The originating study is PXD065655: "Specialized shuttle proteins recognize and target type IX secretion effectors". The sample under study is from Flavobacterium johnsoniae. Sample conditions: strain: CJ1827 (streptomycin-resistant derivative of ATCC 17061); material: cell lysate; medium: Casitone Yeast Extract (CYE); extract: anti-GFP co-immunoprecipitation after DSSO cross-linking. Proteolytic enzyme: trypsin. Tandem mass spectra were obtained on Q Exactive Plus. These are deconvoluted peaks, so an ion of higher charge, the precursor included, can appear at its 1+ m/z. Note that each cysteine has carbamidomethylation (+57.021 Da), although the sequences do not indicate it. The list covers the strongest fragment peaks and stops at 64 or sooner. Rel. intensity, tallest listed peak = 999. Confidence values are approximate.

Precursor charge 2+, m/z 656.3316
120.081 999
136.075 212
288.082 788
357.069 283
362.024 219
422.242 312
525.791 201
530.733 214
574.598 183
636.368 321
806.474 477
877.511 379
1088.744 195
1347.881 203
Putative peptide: DGDFAGLTLFQK
Probability correct: 90%
Mods: none
Monoisotopic mass: 1310.6507 Da
Mass error: -1.5 ppm
Bonds covered: 5 of 11
Source protein: Beta-xylosidase (SAMN05444388_11732, A0A1M5VFN8)
Position in protein: 396-407
Protein's organism: Flavobacterium johnsoniae
Precursor neutral mass: 1310.649 Da
Identified fragments: 120.08: imm F, 288.08: b3, 422.24: y3, 636.37: y5, 806.47: y7, 877.51: y8